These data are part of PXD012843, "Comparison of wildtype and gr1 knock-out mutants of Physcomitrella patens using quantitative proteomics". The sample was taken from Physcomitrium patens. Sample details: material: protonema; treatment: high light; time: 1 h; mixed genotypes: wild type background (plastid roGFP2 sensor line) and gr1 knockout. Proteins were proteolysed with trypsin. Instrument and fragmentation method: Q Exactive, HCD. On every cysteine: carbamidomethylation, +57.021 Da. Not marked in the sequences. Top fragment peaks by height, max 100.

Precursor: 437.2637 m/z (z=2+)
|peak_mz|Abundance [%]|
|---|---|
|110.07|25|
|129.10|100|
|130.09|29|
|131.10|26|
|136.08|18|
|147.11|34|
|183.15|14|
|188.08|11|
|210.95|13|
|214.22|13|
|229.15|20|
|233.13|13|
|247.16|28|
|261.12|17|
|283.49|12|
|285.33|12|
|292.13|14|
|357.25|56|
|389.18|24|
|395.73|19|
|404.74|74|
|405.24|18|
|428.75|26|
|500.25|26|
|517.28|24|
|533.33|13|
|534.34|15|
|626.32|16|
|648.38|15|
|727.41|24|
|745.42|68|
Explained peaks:
  147.11 y1
  357.25 y3
  648.38 y5
  745.42 y6
  517.28 b4
  727.41 b6
  129.10 y1-H2O
  130.09 y1-NH3
  500.25 b4-NH3
  428.75 prec-NH3 2+
  389.18 PYQ internal
  136.08 Y immonium
Putative peptide: KPYQPIK (prob. 95%)
Calculated monoisotopic mass: 872.5120 Da
Explained intensity: 54%
Cleavages seen: 4 of 6
Source protein: Transmembrane 9 superfamily member (LOC112278042, A0A2K1ICI6)
Protein positions: 269-275
Measured neutral mass: 872.513 Da
Residues whose order the peaks leave open: Y3-Q4, P5-I6